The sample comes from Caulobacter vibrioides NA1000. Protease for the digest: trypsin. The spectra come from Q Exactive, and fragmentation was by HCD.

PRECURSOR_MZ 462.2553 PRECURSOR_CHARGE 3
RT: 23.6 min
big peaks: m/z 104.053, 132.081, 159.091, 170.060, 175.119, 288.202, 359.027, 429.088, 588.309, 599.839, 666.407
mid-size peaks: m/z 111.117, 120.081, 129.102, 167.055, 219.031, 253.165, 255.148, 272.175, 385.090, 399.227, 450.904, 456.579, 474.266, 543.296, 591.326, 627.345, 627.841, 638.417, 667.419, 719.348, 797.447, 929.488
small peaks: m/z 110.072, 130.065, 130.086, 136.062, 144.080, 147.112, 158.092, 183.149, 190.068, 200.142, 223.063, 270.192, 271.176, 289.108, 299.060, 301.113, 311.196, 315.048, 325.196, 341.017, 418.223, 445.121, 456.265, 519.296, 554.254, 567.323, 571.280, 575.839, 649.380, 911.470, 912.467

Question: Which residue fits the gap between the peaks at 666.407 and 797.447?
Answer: Gap 131.040: methionine (M), residue mass 131.040.

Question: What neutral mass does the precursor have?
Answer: From (m/z − 1.00728) × 3 we get 1383.744 Da.

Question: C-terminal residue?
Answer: R = arginine.

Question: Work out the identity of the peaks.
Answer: y1 175.12; y2 288.20; y4 474.27; y5 588.31; y6 719.35; y8 929.49; y9 2+ 543.30; y10 2+ 599.84; b5 666.41; b6 797.45; b6 2+ 399.23; y1-NH3 158.09; y2-H2O 270.19; y2-NH3 271.18; y5-NH3 571.28; y8-H2O 911.47; y8-NH3 912.47; y10-NH3 2+ 591.33; b5-NH3 649.38; b5-NH3 2+ 325.20; a2 272.18; a5 638.42; parent-NH3 3+ 456.58; NGE internal 301.11; Imm-M 104.05; Imm-W 159.09

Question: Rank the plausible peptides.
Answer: WLRPLMNGEIR
Estimated probability: 99%

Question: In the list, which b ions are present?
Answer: b5 and b6.

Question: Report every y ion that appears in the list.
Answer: y1, y2, y4, y5, y6, y8, y9 and y10.

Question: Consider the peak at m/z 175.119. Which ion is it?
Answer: m/z 175.119 corresponds to y1, i.e. the last residue (R), charge 1+.

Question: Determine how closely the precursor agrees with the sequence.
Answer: The mass error is -0.3 ppm, as the calculated m/z is 462.2555.